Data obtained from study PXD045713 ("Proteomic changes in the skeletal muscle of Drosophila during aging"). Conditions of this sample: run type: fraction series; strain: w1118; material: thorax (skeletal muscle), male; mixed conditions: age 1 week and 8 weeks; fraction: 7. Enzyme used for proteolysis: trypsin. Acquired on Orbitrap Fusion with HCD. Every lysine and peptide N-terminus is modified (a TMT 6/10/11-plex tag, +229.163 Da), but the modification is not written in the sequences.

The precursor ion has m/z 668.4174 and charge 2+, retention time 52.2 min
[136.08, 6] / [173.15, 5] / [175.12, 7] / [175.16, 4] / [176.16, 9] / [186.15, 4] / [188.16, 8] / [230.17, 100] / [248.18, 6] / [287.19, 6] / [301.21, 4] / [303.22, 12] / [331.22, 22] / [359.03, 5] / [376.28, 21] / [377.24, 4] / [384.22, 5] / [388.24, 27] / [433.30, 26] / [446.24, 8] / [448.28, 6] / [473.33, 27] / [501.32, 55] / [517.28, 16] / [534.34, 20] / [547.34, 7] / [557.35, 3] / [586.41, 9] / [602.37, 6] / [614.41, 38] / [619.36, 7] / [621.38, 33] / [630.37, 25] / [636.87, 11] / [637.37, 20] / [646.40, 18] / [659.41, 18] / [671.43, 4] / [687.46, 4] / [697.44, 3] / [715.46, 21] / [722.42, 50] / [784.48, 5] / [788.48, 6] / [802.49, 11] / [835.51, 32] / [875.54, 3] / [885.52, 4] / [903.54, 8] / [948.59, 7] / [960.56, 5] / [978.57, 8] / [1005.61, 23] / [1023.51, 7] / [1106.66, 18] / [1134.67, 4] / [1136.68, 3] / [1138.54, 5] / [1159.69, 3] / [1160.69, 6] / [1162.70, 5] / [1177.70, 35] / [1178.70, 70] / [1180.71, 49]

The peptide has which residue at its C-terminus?
K (lysine).

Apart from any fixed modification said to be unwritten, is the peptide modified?
The answer is no.

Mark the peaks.
230.17  whole tag
501.32  b3
722.42  y5
614.41  b4
621.38  y4
835.51  y6
473.33  a3
388.24  b2
433.30  y2
1005.61  y8
331.22  b1
376.28  y1
715.46  b5
534.34  y3
659.41  precursor-H2O²⁺
303.22  a1
802.49  b6
586.41  a4
903.54  b7
948.59  y7
960.56  b8
784.48  b6-H2O
687.46  a5
885.52  b7-H2O
697.44  b5-H2O
875.54  a7

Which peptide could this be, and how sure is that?
TGLLTSTGK
Assignment confidence: very high